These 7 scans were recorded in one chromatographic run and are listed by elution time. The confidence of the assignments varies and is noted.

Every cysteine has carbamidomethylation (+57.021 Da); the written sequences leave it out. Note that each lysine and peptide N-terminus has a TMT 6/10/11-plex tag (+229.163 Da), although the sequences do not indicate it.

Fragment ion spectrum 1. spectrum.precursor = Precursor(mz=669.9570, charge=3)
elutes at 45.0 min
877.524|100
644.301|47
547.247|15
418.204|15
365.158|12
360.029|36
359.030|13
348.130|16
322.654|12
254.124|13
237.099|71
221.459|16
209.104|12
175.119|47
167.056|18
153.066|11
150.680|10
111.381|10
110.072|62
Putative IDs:
1. SNSTSSM[Oxidation]SS[Phospho]GLPEQDR (0.15)
2. SNSTSSM[Oxidation]S[Phospho]SGLPEQDR (0.15)
3. S[Phospho]NSTSSM[Oxidation]SSGLPEQDR (0.15)
4. SNSTSS[Phospho]M[Oxidation]SSGLPEQDR (0.10)
What each peak is (first sequence): 175.12 (y1); 322.65 (y5++); 418.20 (y3); 547.25 (y4); 644.30 (y5)

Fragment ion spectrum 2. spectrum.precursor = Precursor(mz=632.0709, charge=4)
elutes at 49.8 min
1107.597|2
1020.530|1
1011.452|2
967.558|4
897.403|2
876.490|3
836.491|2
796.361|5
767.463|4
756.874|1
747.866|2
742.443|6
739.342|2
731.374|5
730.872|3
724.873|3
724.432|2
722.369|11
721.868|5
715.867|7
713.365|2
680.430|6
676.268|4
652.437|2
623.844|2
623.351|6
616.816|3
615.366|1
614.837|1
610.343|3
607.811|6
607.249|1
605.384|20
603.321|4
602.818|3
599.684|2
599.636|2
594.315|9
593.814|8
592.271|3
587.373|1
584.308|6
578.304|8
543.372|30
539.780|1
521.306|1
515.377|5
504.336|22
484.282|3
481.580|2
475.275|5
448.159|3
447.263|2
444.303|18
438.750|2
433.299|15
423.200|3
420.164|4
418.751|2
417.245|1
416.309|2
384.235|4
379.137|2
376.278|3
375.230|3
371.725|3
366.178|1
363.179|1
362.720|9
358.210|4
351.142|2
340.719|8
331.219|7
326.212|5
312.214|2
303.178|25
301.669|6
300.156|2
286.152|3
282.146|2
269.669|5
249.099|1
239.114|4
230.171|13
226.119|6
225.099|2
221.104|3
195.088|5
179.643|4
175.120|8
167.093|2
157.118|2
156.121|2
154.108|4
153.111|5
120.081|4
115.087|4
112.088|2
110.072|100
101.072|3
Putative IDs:
1. TLVHSS[Phospho]SDGHIDPQHTAGK (0.70)
2. TLVHSSS[Phospho]DGHIDPQHTAGK (0.25)
What each peak is (first sequence): 101.07 (immonium Q); 110.07 (immonium H); 167.09 (GH-CO internal); 195.09 (GH internal); 221.10 (HT-H2O internal); 225.10 (HS internal); 226.12 (PQ internal); 230.17 (tag ion); 239.11 (HT internal); 331.22 (b1); 340.72 (b4++); 362.72 (y5-H2O++); 363.18 (PQH internal); 366.18 (HID internal); 371.73 (y5++); 375.23 (b5-H2O++); 376.28 (y1); 384.24 (b5++); 416.31 (a2); 423.20 (DGHI internal); 433.30 (y2); 444.30 (b2); 475.28 (y7-H2O++); 484.28 (y7++); 504.34 (y3); 515.38 (a3); 543.37 (b3); 587.37 (y4-H2O); 605.38 (y4); 616.82 (b10-H3PO4++); 652.44 (a4); 680.43 (b4); 724.43 (y5-H2O); 730.87 (b12-H3PO4++); 731.37 (b12-H3PO4++ isotope); 742.44 (y5); 767.46 (b5); 836.49 (b6-H3PO4); 967.56 (y7)

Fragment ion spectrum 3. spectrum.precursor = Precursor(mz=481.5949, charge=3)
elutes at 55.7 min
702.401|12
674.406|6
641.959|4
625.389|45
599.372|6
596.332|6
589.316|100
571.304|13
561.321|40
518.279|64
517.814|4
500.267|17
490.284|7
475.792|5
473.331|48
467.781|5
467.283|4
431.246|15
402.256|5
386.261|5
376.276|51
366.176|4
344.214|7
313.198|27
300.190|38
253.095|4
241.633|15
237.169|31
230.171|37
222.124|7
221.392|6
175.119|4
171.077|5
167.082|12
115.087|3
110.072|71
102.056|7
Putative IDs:
1. NSSAITS[Phospho]PK (0.75)
2. NSSAIT[Phospho]SPK (0.20)
What each peak is (first sequence): 230.17 (tag ion); 237.17 (y2++); 344.21 (b1); 376.28 (y1); 431.25 (b2); 473.33 (y2); 490.28 (a3); 500.27 (b3-H2O); 518.28 (b3); 561.32 (a4); 571.30 (b4-H2O); 589.32 (b4); 674.41 (a5); 702.40 (b5)

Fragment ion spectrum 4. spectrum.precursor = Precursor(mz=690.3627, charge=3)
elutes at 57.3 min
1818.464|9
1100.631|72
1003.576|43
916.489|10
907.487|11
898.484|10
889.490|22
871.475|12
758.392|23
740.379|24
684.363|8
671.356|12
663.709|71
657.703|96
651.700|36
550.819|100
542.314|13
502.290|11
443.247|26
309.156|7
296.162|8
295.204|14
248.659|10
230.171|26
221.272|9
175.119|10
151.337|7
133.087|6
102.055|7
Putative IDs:
1. GSS[Phospho]VESLPPTSEGKR (0.55)
2. GS[Phospho]SVESLPPTSEGKR (0.45)
What each peak is (first sequence): 102.06 (immonium E); 175.12 (y1); 230.17 (tag ion); 295.20 (y3++); 296.16 (PPT internal); 443.25 (b3-H3PO4); 502.29 (y7++); 542.31 (b4-H3PO4); 550.82 (y8++); 657.70 (precursor-H3PO4+++); 671.36 (b5-H3PO4); 684.36 (precursor-H2O+++); 758.39 (b6-H3PO4); 871.48 (b7-H3PO4); 889.49 (y6-NH3); 1003.58 (y7); 1100.63 (y8)

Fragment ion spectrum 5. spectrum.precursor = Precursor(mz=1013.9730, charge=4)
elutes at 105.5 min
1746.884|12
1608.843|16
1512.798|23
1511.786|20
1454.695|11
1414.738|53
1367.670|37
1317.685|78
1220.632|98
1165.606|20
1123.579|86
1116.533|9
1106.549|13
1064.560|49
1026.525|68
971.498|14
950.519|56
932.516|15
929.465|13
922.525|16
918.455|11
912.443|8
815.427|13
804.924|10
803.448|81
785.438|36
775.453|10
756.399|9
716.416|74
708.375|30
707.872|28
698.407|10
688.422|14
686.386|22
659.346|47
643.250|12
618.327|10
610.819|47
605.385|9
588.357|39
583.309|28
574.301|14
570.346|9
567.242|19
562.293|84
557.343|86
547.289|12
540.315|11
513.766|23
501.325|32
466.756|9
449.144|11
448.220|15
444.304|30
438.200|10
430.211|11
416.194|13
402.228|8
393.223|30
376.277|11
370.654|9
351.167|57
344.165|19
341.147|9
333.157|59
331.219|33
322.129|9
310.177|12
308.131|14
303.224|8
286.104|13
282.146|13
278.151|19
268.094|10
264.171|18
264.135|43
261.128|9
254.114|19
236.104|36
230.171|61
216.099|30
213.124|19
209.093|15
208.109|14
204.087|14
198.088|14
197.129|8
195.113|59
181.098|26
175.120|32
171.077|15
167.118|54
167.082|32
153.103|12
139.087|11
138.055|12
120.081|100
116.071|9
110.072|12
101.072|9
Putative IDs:
1. TLGSQSFNTSDSTM[Oxidation]LT[Phospho]PPSS[Phospho]PPPPPPPNEEPATLR (0.45)
2. TLGSQSFNTSDSTM[Oxidation]LTPPS[Phospho]S[Phospho]PPPPPPPNEEPATLR (0.15)
3. TLGSQSFNTSDST[Phospho]M[Oxidation]LTPPSS[Phospho]PPPPPPPNEEPATLR (0.10)
4. TLGSQSFNTSDSTM[Oxidation]LT[Phospho]PPS[Phospho]SPPPPPPPNEEPATLR (0.10)
What each peak is (first sequence): 101.07 (immonium Q); 120.08 (immonium F); 167.12 (PP-CO internal); 175.12 (y1); 195.11 (PP internal); 198.09 (SQ-H2O internal); 216.10 (SQ internal); 230.17 (tag ion); 261.13 (M[Oxidation]L internal); 264.14 (PPS-H2O internal); 282.15 (PPS internal); 303.22 (a1); 331.22 (b1); 341.15 (PNE internal); 438.20 (PPNE internal); 444.30 (b2); 449.14 (PPSS[Phospho] internal); 501.33 (b3); 513.77 (y9++); 540.32 (y5-NH3); 557.34 (y5); 562.29 (y10++); 567.24 (PPNEE internal); 570.35 (b4-H2O); 588.36 (b4); 610.82 (y11++); 643.25 (PPSS[Phospho]PP internal); 659.35 (y12++); 686.39 (y6); 688.42 (a5); 698.41 (b5-H2O); 707.87 (y13++); 708.38 (y13++ isotope); 716.42 (b5); 756.40 (y14++); 775.45 (a6); 785.44 (b6-H2O); 803.45 (b6); 804.92 (y15++); 815.43 (y7); 912.44 (y8-NH3); 922.53 (a7); 929.47 (y8); 950.52 (b7); 1026.53 (y9); 1064.56 (b8); 1106.55 (y10-NH3); 1123.58 (y10); 1165.61 (b9); 1220.63 (y11); 1317.69 (y12); 1367.67 (b11); 1414.74 (y13); 1454.70 (b12); 1511.79 (y14); 1512.80 (y14 isotope); 1608.84 (y15)

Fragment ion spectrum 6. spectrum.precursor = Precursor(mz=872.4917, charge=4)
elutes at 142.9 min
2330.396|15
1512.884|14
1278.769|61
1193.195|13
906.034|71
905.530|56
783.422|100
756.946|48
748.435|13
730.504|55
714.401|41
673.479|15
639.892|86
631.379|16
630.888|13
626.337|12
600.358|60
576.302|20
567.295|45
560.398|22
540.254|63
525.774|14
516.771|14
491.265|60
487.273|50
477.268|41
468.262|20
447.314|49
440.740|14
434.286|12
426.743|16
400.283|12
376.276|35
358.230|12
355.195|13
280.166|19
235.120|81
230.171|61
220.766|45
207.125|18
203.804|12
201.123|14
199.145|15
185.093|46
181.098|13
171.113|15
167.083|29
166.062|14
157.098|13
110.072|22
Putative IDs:
1. QEINS[Phospho]PTSTVVVIPSIPHPSLNHGLLAK (0.99)
What each peak is: 110.07 (immonium H); 157.10 (PS-CO internal); 167.08 (PS-H2O internal); 171.11 (GL internal); 185.09 (PS internal); 199.15 (VV internal); 201.12 (TV internal); 207.13 (PH-CO internal); 230.17 (tag ion); 235.12 (PH internal); 358.23 (b1); 376.28 (y1); 434.29 (y6++); 447.31 (y2); 487.27 (b2); 560.40 (y3); 600.36 (b3); 630.89 (y10-H2O++); 631.38 (y10-NH3++); 639.89 (y10++); 673.48 (y4); 714.40 (b4); 730.50 (y5); 748.44 (y12-NH3++); 756.95 (y12++); 783.42 (b5-H3PO4); 905.53 (y15++); 906.03 (y15++ isotope); 1278.77 (y10); 1512.88 (y12)

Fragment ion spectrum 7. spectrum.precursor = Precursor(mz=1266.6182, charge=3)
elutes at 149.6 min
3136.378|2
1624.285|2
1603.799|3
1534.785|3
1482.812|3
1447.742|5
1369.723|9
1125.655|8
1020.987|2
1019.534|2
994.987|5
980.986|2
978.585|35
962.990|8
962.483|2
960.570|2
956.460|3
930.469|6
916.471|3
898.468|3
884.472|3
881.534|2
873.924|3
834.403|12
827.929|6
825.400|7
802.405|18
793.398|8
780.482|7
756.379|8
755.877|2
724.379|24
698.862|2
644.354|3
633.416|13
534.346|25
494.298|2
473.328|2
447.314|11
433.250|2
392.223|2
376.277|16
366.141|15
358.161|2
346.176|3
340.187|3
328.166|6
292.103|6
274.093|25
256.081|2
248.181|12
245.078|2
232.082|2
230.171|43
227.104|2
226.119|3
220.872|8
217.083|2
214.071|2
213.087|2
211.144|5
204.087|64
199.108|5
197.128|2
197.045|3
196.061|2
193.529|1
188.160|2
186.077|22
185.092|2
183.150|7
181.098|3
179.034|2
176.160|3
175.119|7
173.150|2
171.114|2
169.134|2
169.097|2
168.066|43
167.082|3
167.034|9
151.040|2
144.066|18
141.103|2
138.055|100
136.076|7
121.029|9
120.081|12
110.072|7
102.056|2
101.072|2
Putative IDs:
1. M[Oxidation]KES[Phospho]ETFSDSS[Phospho]PIEIIDEFPTFVSAK (0.30)
2. M[Oxidation]KESET[Phospho]FSDSS[Phospho]PIEIIDEFPTFVSAK (0.25)
3. M[Oxidation]KESETFS[Phospho]DSS[Phospho]PIEIIDEFPTFVSAK (0.20)
4. M[Oxidation]KES[Phospho]ETFSDS[Phospho]SPIEIIDEFPTFVSAK (0.05)
What each peak is (first sequence): 102.06 (immonium E); 120.08 (immonium F); 230.17 (tag ion); 376.28 (y1); 447.31 (y2); 534.35 (y3); 633.42 (y4); 698.86 (b8-H3PO4++); 756.38 (b9-H3PO4++); 780.48 (y5); 881.53 (y6); 960.57 (y7-H2O); 978.59 (y7); 1125.66 (y8); 1369.72 (y10); 1482.81 (y11)

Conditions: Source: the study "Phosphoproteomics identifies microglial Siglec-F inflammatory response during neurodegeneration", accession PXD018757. Sample species: Mus musculus. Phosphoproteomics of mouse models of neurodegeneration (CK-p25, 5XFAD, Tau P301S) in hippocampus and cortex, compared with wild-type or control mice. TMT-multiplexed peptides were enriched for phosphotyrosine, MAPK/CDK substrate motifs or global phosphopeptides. Sample conditions: method: TMT labelled, phosphopeptide enrichment, LC-MS/MS. Protein cleavage by trypsin. Note that fragmentation was by HCD.